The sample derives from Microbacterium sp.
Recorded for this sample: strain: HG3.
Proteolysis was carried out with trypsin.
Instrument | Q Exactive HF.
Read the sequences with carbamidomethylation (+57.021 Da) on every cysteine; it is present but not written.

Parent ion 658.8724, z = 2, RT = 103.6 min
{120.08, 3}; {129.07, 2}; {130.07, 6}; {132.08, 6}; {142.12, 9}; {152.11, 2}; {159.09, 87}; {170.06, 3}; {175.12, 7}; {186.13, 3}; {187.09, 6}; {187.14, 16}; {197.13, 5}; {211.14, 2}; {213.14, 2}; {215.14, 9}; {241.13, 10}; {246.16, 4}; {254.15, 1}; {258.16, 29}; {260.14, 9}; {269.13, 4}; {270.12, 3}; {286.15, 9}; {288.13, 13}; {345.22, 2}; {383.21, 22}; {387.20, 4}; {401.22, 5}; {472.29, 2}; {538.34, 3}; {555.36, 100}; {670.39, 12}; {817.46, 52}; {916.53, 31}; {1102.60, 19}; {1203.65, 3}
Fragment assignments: [(120.08, "F immonium"), (159.09, "W immonium"), (175.12, "y1"), (187.14, "a2"), (197.13, "b2-H2O"), (211.14, "int PL"), (215.14, "b2"), (246.16, "y2"), (258.16, "int WV-CO"), (260.14, "int TW-CO"), (286.15, "int WV"), (288.13, "int TW"), (345.22, "y3"), (383.21, "b3-H2O"), (387.20, "int TWV"), (401.22, "b3"), (538.34, "y5-NH3"), (555.36, "y5"), (670.39, "y6"), (817.46, "y7"), (916.53, "y8"), (1102.60, "y9"), (1203.65, "y10")]
Possible sequences:
1. ITWVFDPLVAR - high
Calculated mass: 1315.7289 Da; Precursor error: +1.1 ppm; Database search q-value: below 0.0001; Precursor neutral mass: 1315.730 Da; Stretches of unproven order: P7-L8